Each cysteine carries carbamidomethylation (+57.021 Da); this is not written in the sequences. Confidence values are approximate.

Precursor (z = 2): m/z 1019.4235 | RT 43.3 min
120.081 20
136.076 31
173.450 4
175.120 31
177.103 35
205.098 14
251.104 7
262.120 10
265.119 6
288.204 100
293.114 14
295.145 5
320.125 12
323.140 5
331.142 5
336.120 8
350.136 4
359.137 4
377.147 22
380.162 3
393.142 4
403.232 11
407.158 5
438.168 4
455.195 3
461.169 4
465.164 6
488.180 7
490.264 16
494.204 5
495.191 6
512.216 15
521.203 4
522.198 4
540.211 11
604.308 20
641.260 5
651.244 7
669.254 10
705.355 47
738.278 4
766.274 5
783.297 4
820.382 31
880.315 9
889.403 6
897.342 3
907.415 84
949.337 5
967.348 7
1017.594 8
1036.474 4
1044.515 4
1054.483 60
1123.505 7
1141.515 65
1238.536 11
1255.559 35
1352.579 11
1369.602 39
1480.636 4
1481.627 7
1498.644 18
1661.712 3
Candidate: GFGDYENNSFSDTNSDIR
Confidence: almost certain, 99%
Alternative assignments: n/a
Intensity explained: 91% | Residues whose order the peaks leave open: G1-F2
Peak labels:
175.12: y1
288.20: y2
403.23: y3
490.26: y4
604.31: y5
705.36: y6
820.38: y7
907.42: y8
1054.48: y9
1141.52: y10
1255.56: y11
1369.60: y12
1498.64: y13
1661.71: y14
205.10: b2
262.12: b3
377.15: b4
540.21: b5
669.25: b6
783.30: b7
897.34: b8
889.40: y8-H2O
1036.47: y9-H2O
1123.51: y10-H2O
1238.54: y11-NH3
1352.58: y12-NH3
1480.64: y13-H2O
1481.63: y13-NH3
359.14: b4-H2O
522.20: b5-H2O
651.24: b6-H2O
766.27: b7-NH3
880.32: b8-NH3
967.35: b9-NH3
177.10: a2
512.22: a5
641.26: a6
265.12: YE-CO internal
293.11: YE internal
320.13: FGD internal
336.12: GDY internal
350.14: FSD internal
407.16: YEN internal
465.16: GDYE internal
521.20: YENN internal
120.08: Imm-F
136.08: Imm-Y

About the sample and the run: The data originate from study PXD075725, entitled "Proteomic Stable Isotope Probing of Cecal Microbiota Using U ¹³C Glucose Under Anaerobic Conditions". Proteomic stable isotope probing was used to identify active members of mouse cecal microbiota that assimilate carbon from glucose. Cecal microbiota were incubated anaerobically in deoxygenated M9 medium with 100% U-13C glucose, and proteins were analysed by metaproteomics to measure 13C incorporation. Sample details: organism: mouse cecal microbiota; treatment: 100% U-13C glucose labelling; medium: deoxygenated M9 medium with 0.3 g/L sodium thioglycolate; setting: anaerobic incubation. Protease: trypsin. Tandem mass spectra were obtained on Orbitrap Fusion Lumos by means of HCD fragmentation.